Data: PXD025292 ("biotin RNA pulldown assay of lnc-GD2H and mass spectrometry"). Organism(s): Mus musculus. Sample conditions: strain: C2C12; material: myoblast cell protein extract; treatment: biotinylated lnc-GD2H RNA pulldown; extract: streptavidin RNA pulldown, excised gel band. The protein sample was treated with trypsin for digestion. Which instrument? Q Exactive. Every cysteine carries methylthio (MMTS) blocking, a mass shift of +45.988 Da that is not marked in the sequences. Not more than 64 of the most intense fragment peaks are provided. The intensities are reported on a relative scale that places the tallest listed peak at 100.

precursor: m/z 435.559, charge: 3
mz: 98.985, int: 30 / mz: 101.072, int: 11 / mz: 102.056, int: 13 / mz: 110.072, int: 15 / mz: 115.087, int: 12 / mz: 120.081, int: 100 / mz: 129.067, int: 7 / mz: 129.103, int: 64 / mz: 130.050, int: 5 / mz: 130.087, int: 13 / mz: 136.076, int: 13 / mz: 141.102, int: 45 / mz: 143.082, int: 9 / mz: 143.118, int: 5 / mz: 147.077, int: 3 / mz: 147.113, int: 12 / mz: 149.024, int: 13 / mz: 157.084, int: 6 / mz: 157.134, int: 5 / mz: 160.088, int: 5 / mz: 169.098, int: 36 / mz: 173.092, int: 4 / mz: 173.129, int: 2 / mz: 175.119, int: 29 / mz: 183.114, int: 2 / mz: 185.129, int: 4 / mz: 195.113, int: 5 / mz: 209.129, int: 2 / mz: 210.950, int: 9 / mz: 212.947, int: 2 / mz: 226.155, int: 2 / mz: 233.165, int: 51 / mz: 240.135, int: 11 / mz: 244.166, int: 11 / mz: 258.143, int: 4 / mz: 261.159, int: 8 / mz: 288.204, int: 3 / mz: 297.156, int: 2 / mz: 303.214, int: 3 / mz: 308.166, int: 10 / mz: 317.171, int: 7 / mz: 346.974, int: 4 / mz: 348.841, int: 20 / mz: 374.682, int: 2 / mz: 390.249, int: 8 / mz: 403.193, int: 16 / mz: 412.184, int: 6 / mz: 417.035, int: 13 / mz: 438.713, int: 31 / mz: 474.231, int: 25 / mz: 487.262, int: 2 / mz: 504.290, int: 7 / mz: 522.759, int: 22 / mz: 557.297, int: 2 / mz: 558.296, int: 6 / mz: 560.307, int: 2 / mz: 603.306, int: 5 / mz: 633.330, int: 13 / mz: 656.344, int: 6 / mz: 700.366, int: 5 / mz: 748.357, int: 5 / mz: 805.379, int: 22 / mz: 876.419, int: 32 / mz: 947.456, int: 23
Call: FLPAAGDENSKR, probability 0.99
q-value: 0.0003
Organism: Mus musculus
Neutral mass: 1303.655 Da
Residues the ladder does not order: F1-L2
Peak annotations: 175.119 y1 +R, 303.214 y2 +K, 390.249 y3 +S, 504.290 y4 +N, 633.330 y5 +E, 317.171 y5^2, 748.357 y6 +D, 374.682 y6^2, 805.379 y7 +G, 403.193 y7^2, 876.419 y8 +A, 438.713 y8^2, 947.456 y9 +A, 474.231 y9^2, 522.759 y10^2 +P, 348.841 y10^3, 261.159 b2 +FL, 487.262 y4-NH3, 308.166 y5-H2O^2, 233.165 a2, 101.072 AG-CO internal, 115.087 AA-CO internal, 129.067 AG internal, 141.102 PA-CO internal, 143.082 AA internal, 169.098 PA internal, 240.135 PAA internal, 297.156 PAAG internal, 412.184 PAAGD internal, 102.056 immonium E, 120.081 immonium F